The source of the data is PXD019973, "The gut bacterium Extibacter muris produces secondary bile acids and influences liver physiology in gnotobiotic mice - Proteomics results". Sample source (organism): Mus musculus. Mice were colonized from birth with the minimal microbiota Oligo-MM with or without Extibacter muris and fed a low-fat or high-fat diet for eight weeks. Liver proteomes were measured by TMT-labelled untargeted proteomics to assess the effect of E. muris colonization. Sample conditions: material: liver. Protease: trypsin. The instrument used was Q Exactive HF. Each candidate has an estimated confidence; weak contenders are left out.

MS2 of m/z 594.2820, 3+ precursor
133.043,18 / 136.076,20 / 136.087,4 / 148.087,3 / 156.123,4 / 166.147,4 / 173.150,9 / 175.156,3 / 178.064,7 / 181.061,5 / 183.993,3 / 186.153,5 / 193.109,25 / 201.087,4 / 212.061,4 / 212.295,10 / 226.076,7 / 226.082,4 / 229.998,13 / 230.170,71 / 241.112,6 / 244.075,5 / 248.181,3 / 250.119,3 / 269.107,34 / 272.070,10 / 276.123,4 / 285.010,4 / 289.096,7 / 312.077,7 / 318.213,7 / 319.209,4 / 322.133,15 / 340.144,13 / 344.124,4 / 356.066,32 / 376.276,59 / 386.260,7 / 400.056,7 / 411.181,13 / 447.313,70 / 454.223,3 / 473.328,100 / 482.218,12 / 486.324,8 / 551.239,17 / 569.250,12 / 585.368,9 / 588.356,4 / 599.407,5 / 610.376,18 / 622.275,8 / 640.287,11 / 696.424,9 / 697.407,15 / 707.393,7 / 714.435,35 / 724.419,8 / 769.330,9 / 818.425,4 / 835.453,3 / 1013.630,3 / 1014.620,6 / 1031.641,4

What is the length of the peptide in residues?
14 residues in total.

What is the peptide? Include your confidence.
HMAAASAEC[Carbamidomethyl]QNYAK[TMT6plex], 0.99

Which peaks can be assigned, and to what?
{"133.043": "imm(C(cam))", "136.076": "imm(Y)", "230.170": "whole tag", "241.112": "a2", "269.107": "b2", "276.123": "b6-H2O^2", "322.133": "b3-H2O", "340.144": "b3", "376.276": "y1", "411.181": "b4", "447.313": "y2", "454.223": "a5", "482.218": "b5", "551.239": "b6-H2O", "569.250": "b6", "610.376": "y3", "622.275": "b7-H2O", "640.287": "b7", "707.393": "y4-NH3", "724.419": "y4", "769.330": "b8", "835.453": "y5-NH3"}

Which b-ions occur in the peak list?
b2, b3, b4, b5, b6, b7 and b8.

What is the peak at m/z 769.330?
Ion b8 is the peak at m/z 769.330: the first 8 residues (HMAAASAE), charge 1+.

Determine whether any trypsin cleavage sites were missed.
None.

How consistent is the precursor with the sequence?
The m/z should be 594.2818 in theory, so the error is +0.4 ppm.